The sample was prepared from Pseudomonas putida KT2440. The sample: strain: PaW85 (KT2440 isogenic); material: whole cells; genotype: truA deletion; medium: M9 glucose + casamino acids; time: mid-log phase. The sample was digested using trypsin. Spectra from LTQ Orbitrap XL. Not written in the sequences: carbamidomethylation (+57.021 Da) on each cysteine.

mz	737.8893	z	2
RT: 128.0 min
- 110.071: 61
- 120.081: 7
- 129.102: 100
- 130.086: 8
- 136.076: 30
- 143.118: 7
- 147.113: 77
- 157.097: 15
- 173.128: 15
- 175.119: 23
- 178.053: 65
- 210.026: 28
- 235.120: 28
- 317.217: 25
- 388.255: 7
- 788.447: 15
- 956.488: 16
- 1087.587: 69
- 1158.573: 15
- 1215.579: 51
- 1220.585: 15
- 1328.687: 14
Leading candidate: GRETEALAQMAGIK (90%)
PTMs: none
Calculated monoisotopic mass: 1473.7610 Da
Precursor error: +2.1 ppm
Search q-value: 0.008
Protein's organism: Pseudomonas putida
Annotation: y1 = 147.113, y3 = 317.217, y4 = 388.255, b9 = 956.488, b11 = 1158.573, b12 = 1215.579, b13 = 1328.687, y1-H2O = 129.102, y1-NH3 = 130.086